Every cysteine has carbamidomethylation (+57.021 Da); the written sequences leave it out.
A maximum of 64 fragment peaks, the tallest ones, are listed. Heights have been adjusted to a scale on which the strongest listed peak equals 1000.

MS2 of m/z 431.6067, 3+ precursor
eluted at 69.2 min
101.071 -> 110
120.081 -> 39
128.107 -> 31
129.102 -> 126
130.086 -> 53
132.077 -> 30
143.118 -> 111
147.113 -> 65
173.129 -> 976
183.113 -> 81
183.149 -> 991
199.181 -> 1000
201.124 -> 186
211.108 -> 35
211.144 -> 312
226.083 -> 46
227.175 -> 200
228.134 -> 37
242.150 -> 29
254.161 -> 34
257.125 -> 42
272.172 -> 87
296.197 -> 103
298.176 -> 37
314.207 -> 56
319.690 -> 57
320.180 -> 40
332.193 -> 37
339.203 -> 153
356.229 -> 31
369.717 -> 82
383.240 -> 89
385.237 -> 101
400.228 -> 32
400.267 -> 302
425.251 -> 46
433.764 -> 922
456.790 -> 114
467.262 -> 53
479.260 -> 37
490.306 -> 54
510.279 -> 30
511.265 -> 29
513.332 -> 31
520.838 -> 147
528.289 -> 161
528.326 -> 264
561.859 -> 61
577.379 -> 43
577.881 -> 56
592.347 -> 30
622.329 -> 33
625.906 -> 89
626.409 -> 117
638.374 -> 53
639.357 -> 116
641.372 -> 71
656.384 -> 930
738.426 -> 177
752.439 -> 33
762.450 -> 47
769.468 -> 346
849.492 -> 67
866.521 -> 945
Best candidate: LLSLPIQQPRK
Confidence: 0.99
Mods: none
Molecular formula: C59H105N17O15
Precursor error: +0.5 ppm
Labelled peaks: 147.113 y1 +K | 400.267 y3 +PR | 528.326 y4 +Q | 656.384 y5 +Q | 769.468 y6 +I | 385.237 y6++ | 866.521 y7 +P | 433.764 y7++ | 490.306 y8++ +L | 227.175 b2 +LL | 314.207 b3 +S | 129.102 y1-H2O | 130.086 y1-NH3 | 383.240 y3-NH3 | 639.357 y5-NH3 | 320.180 y5-NH3++ | 752.439 y6-NH3 | 849.492 y7-NH3 | 425.251 y7-NH3++ | 296.197 b3-H2O | 199.181 a2 | 173.129 internal LS-CO | 183.113 internal LS-H2O | 183.149 internal LP-CO | 201.124 internal LS | 211.144 internal LP | 242.150 internal IQ | 254.161 internal PR | 257.125 internal QQ | 298.176 internal SLP | 339.203 internal PIQ | 467.262 internal PIQQ | 510.279 internal QQPR | 101.071 immonium Q

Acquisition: Source organism: Mus musculus. Sample conditions: fraction: SAX fraction pH 11. Protease used: trypsin. MS2 fragmentation method: HCD.